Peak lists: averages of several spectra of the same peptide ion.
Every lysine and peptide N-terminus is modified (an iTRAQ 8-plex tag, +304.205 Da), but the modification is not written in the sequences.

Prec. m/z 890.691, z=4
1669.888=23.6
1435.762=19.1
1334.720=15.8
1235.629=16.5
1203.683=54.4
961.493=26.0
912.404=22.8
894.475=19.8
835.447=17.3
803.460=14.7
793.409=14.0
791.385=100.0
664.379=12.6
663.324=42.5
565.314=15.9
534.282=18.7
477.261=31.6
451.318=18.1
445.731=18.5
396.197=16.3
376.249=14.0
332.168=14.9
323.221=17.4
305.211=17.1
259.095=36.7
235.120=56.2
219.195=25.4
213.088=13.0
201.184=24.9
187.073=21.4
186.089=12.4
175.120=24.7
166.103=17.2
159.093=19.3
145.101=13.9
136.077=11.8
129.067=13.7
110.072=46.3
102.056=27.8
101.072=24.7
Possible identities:
* GDGEQVAGGETVANWDPHTMPVITEVSGFVR | 90%
Modified residues: only the fixed ones
Formula: C148[13C]7H239N42[15N]O51S
Theoretical neutral mass: 3558.7356 Da
Bonds covered: 14 of 30
Source protein: DNA-directed RNA polymerase subunit beta' (rpoC, P0A8T7)
Protein's organism: Escherichia coli
Assignments: {"791.39": "b5", "235.12": "int. PH", "1203.68": "y11", "110.07": "H immonium", "663.32": "b4", "477.26": "b2", "102.06": "E immonium", "961.49": "b7", "101.07": "Q immonium", "175.12": "y1", "1669.89": "y15", "187.07": "int. GE", "894.48": "y8", "159.09": "W immonium", "1435.76": "y13", "534.28": "b3", "835.45": "y15^2", "305.21": "whole tag", "565.31": "y5", "1334.72": "y12", "793.41": "y7", "129.07": "int. AG", "213.09": "int. DP", "664.38": "y6", "186.09": "int. AN"}

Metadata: Organism(s): Escherichia coli. Acquired with HCD fragmentation.